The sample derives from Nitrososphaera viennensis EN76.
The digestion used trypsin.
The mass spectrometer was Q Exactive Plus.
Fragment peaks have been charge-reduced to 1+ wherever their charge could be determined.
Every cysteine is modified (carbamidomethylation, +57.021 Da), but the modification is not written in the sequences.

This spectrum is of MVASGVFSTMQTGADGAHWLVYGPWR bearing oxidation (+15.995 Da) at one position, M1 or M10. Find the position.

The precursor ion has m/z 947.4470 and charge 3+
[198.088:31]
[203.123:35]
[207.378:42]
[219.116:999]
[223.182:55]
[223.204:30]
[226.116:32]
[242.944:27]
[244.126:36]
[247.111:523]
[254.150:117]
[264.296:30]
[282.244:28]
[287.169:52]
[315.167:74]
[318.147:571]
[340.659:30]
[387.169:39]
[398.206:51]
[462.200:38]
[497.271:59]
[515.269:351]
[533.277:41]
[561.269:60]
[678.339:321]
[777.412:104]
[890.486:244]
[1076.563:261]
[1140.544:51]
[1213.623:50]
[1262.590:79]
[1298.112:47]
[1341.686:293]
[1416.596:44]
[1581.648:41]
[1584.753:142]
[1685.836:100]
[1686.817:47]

Checked against b2 at 247.111, b3 at 318.147 and b6 at 561.269: M1 fits, no fit for M10. M1 is the site: M[+15.9949]VASGVFSTMQTGADGAHWLVYGPWR.

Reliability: 0.99
Marked peaks:
| m/z | ion |
|---|---|
| 219.116 | a2 |
| 226.116 | internal-SGV-H2O |
| 244.126 | internal-SGV |
| 247.111 | b2 |
| 254.150 | b3-CH4SO |
| 315.167 | internal-VASG |
| 318.147 | b3 |
| 387.169 | b4-H2O |
| 462.200 | b5 |
| 497.271 | b6-CH4SO |
| 515.269 | y4 |
| 533.277 | a6 |
| 561.269 | b6 |
| 678.339 | y5 |
| 777.412 | y6 |
| 890.486 | y7 |
| 1076.563 | y8 |
| 1140.544 | y20 2+ |
| 1213.623 | y9 |
| 1341.686 | y11 |
| 1584.753 | y14 |
| 1685.836 | y15 |